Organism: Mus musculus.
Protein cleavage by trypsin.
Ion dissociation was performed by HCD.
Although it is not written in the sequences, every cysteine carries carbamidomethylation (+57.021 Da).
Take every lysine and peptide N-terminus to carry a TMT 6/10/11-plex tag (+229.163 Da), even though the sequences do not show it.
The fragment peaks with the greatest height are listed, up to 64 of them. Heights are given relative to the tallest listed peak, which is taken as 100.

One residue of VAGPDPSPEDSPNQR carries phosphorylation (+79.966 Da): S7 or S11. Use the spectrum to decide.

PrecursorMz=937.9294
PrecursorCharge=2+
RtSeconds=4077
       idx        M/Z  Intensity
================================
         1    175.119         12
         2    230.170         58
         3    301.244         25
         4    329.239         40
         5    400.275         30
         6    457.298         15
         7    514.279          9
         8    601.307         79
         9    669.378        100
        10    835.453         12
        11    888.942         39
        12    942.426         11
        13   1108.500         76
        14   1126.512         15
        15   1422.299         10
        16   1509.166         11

Answer: S7 (VAGPDPS(ph)PEDSPNQR). There is a fit between y5 at 601.307 and y8 at 942.426 and S7, and none between y5 at 601.307 and y8 at 942.426 and S11.

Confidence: almost certain, 99%
Peak identities:
175.119,y1
514.279,y4
601.307,y5
942.426,y8
329.239,b1
400.275,b2
457.298,b3
669.378,b5
1108.500,y10-H3PO4
835.453,b7-H3PO4
301.244,a1
888.942,precursor-H3PO4++
230.170,tag ion